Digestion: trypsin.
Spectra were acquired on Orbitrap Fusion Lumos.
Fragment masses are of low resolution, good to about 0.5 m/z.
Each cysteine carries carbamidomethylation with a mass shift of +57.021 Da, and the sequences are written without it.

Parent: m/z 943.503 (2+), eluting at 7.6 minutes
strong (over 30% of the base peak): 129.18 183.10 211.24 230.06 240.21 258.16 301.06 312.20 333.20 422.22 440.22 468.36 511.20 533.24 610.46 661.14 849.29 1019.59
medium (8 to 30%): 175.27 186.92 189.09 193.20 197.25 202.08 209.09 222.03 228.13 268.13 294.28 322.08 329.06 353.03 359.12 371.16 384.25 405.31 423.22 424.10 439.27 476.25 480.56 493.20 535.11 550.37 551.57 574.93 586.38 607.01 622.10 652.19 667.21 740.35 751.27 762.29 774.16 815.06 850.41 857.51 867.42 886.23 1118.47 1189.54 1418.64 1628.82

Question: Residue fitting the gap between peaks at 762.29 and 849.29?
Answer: Measured gap 87.00 versus residue mass 87.03: a match to serine (S).

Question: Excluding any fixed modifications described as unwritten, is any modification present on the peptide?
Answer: No.

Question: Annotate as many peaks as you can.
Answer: y1 +R at 175.27, y3 +GT at 333.20, y5 +AE at 533.24, y6 +Q at 661.14, y7 +T at 762.29, y8 +S at 849.29, y10 +GL at 1019.59, y11 +V at 1118.47, y12 +A at 1189.54, y14 +TQ at 1418.64, y16 +PL at 1628.82, y16++ at 815.06, b2 +KE at 258.16, b4 +PL at 468.36, b8 at 867.42, y12-H2O++ at 586.38, b2-H2O at 240.21, b7-NH3 at 751.27, a2 at 230.06, a4 at 440.22, a7 at 740.35

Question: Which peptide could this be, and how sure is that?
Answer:
- KEPLTQAVGLSTQAEGTR (confidence 99%)

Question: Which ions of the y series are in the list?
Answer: y1, y3, y5, y6, y7, y8, y10, y11, y12, y14 and y16.

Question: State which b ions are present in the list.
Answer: b2, b4 and b8.

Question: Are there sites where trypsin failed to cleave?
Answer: After K1; 1 in total.